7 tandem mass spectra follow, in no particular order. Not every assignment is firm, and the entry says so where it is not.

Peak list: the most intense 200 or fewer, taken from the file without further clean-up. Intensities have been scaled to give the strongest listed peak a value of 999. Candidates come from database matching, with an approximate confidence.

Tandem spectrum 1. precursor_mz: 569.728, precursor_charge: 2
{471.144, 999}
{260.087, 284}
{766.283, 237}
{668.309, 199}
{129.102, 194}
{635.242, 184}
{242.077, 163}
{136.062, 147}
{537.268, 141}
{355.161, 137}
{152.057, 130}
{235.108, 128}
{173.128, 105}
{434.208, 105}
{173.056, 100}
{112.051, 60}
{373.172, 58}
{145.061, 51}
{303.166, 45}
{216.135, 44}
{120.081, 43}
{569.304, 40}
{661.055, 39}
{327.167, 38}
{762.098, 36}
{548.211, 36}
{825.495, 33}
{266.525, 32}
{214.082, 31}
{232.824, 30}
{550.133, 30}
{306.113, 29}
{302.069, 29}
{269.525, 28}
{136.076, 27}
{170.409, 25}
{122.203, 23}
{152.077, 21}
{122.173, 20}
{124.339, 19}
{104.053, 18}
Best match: DGSLMSSKS(ph)F
Chance of being right: 0.75
Alternative assignments: DGSLMSS(ph)KSF, probability 0.20
These differ only in where the modification sits.
Peaks accounted for (first sequence):
- M immonium, 104.053
- F immonium, 120.081
- a2, 145.061
- b2, 173.056
- int(SK), 216.135
- y2-H3PO4, 235.108
- b3-H2O, 242.077
- b3, 260.087
- int(SSK), 303.166
- int(MSS), 306.113
- b4-H2O, 355.161
- b4, 373.172
- int(MSSK), 434.208
- y5-H3PO4, 537.268
- y4, 548.211
- y5, 635.242
- y6-H3PO4, 668.309
- y6, 766.283

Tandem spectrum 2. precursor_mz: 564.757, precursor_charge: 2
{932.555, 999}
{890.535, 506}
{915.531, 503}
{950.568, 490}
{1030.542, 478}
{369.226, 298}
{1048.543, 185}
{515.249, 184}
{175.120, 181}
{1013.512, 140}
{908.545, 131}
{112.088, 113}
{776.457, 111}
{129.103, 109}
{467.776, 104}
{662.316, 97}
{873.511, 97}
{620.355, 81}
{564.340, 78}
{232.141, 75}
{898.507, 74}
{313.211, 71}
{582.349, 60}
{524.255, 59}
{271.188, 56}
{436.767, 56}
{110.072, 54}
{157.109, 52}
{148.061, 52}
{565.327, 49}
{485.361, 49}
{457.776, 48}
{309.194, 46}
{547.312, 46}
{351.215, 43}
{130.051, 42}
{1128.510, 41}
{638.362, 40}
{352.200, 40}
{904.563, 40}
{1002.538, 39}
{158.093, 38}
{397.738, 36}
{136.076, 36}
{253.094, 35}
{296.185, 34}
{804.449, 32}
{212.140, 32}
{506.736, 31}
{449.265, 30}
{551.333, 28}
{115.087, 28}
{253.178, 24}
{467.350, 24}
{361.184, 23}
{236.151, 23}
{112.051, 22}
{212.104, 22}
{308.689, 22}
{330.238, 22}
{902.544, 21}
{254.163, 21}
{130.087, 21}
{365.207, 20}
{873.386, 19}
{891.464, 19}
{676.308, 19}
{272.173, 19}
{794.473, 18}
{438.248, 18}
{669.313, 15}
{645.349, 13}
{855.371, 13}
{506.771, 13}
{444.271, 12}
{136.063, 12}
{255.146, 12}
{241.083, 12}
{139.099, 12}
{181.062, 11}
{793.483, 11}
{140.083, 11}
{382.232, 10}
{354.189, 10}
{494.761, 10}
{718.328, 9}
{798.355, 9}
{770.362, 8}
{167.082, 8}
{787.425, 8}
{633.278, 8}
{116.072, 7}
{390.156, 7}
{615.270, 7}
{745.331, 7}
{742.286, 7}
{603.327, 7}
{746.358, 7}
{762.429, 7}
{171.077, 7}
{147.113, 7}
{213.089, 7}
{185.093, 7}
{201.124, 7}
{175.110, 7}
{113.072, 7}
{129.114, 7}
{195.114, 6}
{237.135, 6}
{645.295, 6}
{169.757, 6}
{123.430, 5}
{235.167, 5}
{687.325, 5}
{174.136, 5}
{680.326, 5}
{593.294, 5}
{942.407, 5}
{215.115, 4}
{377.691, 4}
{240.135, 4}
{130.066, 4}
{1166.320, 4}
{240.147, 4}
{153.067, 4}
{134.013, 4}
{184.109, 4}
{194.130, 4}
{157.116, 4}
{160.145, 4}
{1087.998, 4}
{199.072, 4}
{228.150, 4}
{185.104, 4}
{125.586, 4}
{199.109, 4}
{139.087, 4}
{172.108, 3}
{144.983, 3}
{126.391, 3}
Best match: RRS(ph)IS(ph)PPR
Chance of being right: 0.90
Peaks accounted for:
- R-NH3 immonium, 112.088
- a1, 129.114
- y1-H2O, 157.109
- y1-NH3, 158.093
- y1, 175.120
- y2-H2O, 254.163
- y2-NH3, 255.146
- y2, 272.173
- b2-NH3, 296.185
- b2, 313.211
- y3-H2O, 351.215
- y3-NH3, 352.200
- y3, 369.226
- b3-H3PO4, 382.232
- y4-H3PO4, 438.248
- y5-H3PO4, 551.333
- b4, 593.294
- b5-H3PO4, 662.316
- y6-H3PO4, 718.328
- b5-H2O, 742.286
- precursor, 1128.510

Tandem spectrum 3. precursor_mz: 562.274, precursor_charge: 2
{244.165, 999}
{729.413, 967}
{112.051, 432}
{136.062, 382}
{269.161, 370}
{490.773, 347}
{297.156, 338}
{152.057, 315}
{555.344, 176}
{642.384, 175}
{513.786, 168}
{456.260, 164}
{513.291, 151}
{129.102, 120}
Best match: NS(ph)ISSPTIPK
Chance of being right: 0.99
Peaks accounted for:
- y1-H2O, 129.102
- y2, 244.165
- b3-H3PO4, 297.156
- y9-H3PO4 2+, 456.260
- precursor-H3PO4 2+, 513.291
- y5, 555.344
- y6, 642.384
- y7, 729.413

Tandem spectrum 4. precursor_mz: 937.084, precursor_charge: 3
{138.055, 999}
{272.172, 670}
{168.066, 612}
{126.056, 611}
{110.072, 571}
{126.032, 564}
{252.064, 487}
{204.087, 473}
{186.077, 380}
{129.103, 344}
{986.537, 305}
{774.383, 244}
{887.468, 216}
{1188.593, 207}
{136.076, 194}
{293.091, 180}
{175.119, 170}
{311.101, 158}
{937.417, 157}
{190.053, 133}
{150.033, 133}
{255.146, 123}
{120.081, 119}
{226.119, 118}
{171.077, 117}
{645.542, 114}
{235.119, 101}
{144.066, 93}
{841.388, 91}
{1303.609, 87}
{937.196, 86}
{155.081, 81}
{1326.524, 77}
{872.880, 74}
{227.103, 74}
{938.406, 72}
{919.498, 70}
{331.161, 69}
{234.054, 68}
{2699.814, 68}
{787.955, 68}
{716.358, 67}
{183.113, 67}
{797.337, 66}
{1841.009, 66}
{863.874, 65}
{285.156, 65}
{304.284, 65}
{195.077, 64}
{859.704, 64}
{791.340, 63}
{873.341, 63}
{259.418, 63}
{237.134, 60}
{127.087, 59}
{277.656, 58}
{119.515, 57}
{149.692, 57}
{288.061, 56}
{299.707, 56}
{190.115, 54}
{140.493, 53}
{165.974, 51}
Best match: (ac)-M(ox)DEQKHS(ph)PSISKDSDVLLEMEPR
Chance of being right: 0.80
Peaks accounted for:
- H immonium, 110.072
- y1, 175.119
- b1, 190.053
- y2-NH3, 255.146
- y2, 272.172
- int(SKD), 331.161
- y12 2+, 716.358
- y6, 774.383
- y7, 887.468
- y8, 986.537
- y10, 1188.593

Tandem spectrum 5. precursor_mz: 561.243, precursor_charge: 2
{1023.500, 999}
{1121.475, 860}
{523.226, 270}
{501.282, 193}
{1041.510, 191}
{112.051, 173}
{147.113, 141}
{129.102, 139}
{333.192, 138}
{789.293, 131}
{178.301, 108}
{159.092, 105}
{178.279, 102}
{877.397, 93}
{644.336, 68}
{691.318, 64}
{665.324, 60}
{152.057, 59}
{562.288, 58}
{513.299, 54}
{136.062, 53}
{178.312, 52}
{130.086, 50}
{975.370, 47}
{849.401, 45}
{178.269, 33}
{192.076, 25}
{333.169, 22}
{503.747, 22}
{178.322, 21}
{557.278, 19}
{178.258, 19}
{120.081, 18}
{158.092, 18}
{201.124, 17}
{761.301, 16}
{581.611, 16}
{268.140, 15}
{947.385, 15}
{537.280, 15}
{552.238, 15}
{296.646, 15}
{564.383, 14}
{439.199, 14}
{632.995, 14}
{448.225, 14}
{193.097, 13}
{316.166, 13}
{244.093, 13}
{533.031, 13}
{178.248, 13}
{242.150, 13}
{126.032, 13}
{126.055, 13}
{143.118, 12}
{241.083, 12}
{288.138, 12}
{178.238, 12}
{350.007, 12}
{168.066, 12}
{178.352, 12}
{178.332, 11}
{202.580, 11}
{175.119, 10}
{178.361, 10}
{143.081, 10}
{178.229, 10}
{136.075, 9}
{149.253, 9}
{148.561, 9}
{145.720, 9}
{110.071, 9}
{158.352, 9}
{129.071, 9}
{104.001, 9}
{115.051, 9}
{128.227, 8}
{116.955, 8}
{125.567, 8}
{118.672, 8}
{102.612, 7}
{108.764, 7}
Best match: (pyro)-QREGS(ph)PAWK
Chance of being right: 0.99
Peaks accounted for:
- y1-H2O, 129.102
- y1-NH3, 130.086
- y1, 147.113
- W immonium, 159.092
- b2, 268.140
- y2-NH3, 316.166
- y2, 333.192
- b8-H3PO4 2+, 439.199
- y4, 501.282
- b5-H3PO4, 523.226
- precursor-H2O 2+, 552.238
- b7-H3PO4, 691.318
- a7, 761.301
- b7, 789.293
- b8-H3PO4, 877.397
- b8, 975.370
- precursor, 1121.475

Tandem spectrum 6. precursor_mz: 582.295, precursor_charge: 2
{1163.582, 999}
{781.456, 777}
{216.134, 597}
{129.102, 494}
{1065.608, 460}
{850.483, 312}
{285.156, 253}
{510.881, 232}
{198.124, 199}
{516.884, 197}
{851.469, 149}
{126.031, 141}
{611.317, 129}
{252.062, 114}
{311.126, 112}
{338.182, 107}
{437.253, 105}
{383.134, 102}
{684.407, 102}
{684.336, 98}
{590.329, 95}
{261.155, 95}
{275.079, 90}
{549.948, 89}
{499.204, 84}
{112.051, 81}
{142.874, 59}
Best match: SKS(ph)PPLNVNK
Chance of being right: 0.90
Peaks accounted for:
- y1-H2O, 129.102
- b2-H2O, 198.124
- b2, 216.134
- y2, 261.155
- b3-H3PO4, 285.156
- b3, 383.134
- y6, 684.407
- y7, 781.456
- y8-H3PO4, 850.483
- precursor, 1163.582

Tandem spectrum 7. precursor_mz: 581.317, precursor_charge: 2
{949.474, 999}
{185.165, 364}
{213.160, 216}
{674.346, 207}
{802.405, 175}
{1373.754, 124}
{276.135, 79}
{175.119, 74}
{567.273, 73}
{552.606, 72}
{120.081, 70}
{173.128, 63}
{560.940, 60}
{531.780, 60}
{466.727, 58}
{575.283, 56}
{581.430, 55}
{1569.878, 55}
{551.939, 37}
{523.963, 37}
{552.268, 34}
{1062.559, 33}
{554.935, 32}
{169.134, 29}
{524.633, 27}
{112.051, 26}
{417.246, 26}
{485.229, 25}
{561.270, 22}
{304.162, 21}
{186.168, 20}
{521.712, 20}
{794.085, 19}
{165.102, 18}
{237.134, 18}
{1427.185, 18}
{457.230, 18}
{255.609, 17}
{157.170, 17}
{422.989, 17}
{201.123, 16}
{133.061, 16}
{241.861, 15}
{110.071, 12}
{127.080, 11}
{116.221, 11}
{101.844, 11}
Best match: VIFQQEIER
Chance of being right: 0.99
Peaks accounted for:
- F immonium, 120.081
- y1, 175.119
- a2, 185.165
- a2 isotope, 186.168
- b2, 213.160
- int(FQ), 276.135
- y2, 304.162
- y3, 417.246
- y7-NH3 2+, 466.727
- y8 2+, 531.780
- y5, 674.346
- y6, 802.405
- y7, 949.474
- y8, 1062.559

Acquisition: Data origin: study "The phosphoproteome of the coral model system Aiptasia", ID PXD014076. The biological material was derived from Exaiptasia diaphana. Cleavage enzyme: trypsin. Multiply charged fragments may be listed at their singly charged m/z, since the data were charge-deconvoluted.